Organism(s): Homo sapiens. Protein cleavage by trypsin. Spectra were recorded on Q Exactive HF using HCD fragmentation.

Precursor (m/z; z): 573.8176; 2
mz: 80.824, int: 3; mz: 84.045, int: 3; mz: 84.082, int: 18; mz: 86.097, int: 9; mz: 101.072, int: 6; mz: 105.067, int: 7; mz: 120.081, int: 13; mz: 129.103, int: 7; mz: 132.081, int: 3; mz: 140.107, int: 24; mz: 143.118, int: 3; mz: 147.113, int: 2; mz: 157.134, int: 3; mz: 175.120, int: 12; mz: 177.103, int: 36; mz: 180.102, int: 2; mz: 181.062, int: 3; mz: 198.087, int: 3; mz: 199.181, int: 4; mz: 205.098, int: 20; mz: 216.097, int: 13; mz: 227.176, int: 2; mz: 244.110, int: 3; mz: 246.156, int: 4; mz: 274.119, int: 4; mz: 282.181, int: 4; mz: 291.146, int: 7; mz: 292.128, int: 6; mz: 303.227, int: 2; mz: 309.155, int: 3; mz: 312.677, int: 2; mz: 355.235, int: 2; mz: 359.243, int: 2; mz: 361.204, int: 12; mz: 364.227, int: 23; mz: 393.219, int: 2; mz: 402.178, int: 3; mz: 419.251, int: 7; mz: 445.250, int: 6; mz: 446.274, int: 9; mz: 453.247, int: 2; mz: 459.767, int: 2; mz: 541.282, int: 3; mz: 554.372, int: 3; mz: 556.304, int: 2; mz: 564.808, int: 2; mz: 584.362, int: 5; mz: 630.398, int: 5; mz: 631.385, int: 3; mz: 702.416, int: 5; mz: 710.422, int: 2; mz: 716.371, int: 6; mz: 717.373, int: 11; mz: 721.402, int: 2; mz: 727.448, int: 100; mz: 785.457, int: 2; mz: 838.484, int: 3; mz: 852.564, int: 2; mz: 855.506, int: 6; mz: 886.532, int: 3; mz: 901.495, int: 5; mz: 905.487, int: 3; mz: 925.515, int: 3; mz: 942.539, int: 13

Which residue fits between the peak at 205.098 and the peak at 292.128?
The residue mass of serine (S) is 87.032, which matches the gap of 87.030.

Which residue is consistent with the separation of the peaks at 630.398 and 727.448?
They sit 97.050 apart, and that matches proline (P) (residue mass 97.053).

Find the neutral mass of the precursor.
In daltons, 1145.621, from (m/z − 1.00728) × 2.

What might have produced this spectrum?
GFSQPK(prop)SLAR (prob. 90%)

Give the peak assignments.
Q-NH3 immonium: 84.045
L/I immonium: 86.097
Q immonium: 101.072
F immonium: 120.081
y1: 175.120
a2: 177.103
SQ-H2O internal: 198.087
b2: 205.098
SQ internal: 216.097
y2: 246.156
b3-H2O: 274.119
PK(prop) internal: 282.181
b3: 292.128
y3: 359.243
y6²⁺: 364.227
b4-H2O: 402.178
y7-H2O²⁺: 419.251
y4: 446.274
precursor-H2O²⁺: 564.808
y5: 630.398
y6-NH3: 710.422
y6: 727.448
y7-NH3: 838.484
y7: 855.506
y8-NH3: 925.515
y8: 942.539

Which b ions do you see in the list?
b2 and b3.

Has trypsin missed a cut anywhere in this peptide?
No.

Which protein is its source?
Zinc finger protein 787 (ZNF787, Q6DD87), residues 186 to 195.

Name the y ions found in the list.
y1, y2, y3, y4, y5, y6, y7 and y8.